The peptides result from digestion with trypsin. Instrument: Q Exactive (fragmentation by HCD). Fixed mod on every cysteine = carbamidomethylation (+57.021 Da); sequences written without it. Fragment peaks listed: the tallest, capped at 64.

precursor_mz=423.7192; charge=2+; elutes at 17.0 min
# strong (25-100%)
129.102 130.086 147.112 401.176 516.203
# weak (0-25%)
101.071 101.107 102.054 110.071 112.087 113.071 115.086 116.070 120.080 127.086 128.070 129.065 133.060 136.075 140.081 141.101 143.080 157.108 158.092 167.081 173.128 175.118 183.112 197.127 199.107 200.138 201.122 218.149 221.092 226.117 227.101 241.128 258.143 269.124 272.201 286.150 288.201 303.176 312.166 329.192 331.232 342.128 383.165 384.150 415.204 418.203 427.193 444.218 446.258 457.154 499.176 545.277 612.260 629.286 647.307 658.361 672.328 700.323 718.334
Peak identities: y1 147.112; y2 218.149; y3 331.232; y4 446.258; b2 286.150; b3 401.176; b4 516.203; b5 629.286; b6 700.323; y1-H2O 129.102; y1-NH3 130.086; y2-H2O 200.138; y2-NH3 201.122; b2-NH3 269.124; b3-H2O 383.165; b3-NH3 384.150; b4-NH3 499.176; b5-NH3 612.260; a6 672.328; parent-NH3++ 415.204; Imm-K 101.107; Imm-E 102.054; Imm-R-NH3 112.087
Candidate peptides:
* REDDIAK | high
PTMs: none
Monoisotopic mass: 845.4243 Da
Backbone bonds with an ion: 5 of 6
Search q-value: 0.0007
Residues whose order the peaks leave open: R1-E2